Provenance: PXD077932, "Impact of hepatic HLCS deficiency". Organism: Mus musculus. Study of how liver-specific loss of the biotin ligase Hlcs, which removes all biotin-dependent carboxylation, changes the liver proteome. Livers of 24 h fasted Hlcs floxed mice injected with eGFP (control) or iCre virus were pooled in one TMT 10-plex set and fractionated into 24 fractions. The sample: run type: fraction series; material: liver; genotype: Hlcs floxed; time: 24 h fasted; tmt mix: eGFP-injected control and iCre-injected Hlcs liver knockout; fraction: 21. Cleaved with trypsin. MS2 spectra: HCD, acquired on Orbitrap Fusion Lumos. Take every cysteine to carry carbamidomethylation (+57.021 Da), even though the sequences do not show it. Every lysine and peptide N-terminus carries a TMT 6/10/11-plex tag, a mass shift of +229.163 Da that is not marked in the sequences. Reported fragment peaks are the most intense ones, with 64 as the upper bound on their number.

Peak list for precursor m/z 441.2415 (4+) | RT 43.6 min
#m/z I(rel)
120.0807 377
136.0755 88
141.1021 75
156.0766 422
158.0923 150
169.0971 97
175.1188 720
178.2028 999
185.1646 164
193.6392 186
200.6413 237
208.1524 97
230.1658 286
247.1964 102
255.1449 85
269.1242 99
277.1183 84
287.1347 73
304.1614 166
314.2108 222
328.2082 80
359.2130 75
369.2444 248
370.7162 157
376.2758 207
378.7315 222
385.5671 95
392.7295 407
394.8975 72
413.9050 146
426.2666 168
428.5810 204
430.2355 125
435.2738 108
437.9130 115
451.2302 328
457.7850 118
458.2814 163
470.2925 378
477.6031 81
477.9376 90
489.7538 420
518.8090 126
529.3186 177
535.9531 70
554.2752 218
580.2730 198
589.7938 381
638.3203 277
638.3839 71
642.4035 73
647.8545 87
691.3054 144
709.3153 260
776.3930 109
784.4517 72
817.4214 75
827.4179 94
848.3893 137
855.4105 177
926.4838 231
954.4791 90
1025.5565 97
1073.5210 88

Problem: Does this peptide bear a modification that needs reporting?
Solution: No, nothing to report.

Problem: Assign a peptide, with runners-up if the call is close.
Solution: RTPAEIREEFER (prob. 99%)

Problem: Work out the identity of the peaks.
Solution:
m/z 120.08: Imm-F
m/z 141.10: internal PA-CO
m/z 158.09: y1-NH3
m/z 169.10: internal PA
m/z 175.12: y1
m/z 193.64: b1++
m/z 277.12: internal EF
m/z 287.13: y2-NH3
m/z 304.16: y2
m/z 328.21: b4++
m/z 392.73: b5++
m/z 394.90: b8+++
m/z 437.91: b9+++
m/z 451.23: y3
m/z 470.29: b2-NH3
m/z 489.75: y7++
m/z 518.81: b7-NH3++
m/z 554.28: y8++
m/z 580.27: y4
m/z 589.79: y9++
m/z 638.32: y10++
m/z 638.38: b4-NH3
m/z 647.85: b9-NH3++
m/z 691.31: y5-H2O
m/z 709.32: y5
m/z 784.45: b5
m/z 848.39: y6-NH3

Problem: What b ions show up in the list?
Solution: b1, b4, b5, b8 and b9.

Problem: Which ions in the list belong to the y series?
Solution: y1, y2, y3, y4, y5, y7, y8, y9 and y10.